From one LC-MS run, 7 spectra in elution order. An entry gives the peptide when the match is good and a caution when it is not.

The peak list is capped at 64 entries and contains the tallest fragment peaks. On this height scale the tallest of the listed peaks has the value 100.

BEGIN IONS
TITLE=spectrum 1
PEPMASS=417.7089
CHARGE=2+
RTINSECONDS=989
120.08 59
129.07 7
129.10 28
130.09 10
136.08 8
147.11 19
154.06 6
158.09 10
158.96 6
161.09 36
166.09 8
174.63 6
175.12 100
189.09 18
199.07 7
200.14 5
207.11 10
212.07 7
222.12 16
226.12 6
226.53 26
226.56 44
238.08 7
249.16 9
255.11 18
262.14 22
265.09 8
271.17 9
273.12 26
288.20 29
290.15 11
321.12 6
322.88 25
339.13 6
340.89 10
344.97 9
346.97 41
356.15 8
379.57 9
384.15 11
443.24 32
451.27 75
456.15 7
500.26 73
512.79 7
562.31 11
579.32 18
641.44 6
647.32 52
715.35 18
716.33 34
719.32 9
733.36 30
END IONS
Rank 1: no reliable match

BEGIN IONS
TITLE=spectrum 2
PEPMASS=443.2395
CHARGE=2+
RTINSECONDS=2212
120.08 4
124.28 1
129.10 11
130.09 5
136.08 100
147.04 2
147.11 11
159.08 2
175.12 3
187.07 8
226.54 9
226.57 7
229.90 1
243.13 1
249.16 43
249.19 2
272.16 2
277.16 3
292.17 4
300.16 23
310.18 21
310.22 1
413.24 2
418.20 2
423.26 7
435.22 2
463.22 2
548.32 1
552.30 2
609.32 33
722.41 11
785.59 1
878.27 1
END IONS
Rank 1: YIGELYK (95%)
Peak annotations: 129.10: y1-H2O | 130.09: y1-NH3 | 136.08: immonium Y | 147.11: y1 | 159.08: int. GE-CO | 187.07: int. GE | 243.13: int. EL | 249.16: a2 | 277.16: b2 | 292.17: y2-H2O | 300.16: int. IGE | 310.18: y2 | 413.24: int. IGEL | 423.26: y3 | 435.22: a4 | 463.22: b4 | 552.30: y4 | 609.32: y5 | 722.41: y6

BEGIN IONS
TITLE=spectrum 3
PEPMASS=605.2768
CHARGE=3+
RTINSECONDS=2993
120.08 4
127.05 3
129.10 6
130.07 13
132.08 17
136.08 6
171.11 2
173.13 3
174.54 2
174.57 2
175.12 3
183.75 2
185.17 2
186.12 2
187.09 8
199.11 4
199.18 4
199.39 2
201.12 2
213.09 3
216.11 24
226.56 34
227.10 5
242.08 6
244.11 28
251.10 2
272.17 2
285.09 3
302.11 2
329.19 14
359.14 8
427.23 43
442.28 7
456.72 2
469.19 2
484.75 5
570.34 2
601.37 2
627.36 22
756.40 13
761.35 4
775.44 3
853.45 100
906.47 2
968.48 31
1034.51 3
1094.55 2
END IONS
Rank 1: no reliable match

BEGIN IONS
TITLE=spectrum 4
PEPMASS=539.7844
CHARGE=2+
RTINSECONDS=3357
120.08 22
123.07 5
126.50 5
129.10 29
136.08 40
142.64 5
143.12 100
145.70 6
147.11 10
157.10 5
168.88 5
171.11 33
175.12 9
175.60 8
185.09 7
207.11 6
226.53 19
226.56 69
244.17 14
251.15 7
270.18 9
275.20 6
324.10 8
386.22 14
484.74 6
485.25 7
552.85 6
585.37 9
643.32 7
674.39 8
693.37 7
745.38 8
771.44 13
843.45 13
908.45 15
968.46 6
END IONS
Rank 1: unknown

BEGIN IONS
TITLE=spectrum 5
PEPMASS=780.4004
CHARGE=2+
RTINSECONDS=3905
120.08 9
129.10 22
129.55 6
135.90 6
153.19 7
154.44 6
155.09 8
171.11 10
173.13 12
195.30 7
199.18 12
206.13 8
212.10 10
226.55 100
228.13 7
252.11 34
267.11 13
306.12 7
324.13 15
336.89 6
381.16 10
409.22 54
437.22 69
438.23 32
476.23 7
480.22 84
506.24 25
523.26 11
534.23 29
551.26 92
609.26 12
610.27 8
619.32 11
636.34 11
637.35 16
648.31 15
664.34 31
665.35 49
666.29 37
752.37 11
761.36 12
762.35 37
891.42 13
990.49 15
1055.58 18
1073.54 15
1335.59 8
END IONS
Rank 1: unidentified

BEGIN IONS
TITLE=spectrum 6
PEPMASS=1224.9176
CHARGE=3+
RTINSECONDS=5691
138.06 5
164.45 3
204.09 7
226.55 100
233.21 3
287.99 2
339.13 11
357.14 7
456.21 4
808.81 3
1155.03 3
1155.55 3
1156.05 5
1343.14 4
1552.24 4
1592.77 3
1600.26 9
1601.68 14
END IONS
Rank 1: not identified

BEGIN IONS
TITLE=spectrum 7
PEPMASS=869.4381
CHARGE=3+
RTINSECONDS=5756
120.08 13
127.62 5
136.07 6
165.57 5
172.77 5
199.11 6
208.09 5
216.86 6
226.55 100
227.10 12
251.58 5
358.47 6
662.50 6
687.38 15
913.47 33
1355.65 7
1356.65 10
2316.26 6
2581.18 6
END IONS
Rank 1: SAISSLLSPTFFPESEPEPSAVSAR (60%)
Peak annotations: 120.08: immonium F | 687.38: y7 | 913.47: y9 | 1355.65: y13 | 1356.65: y13 M+1

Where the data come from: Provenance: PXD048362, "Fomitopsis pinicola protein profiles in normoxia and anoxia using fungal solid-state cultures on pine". Species of origin: Fomitopsis pinicola. Cleavage enzyme: trypsin. Run on Orbitrap Exploris 480.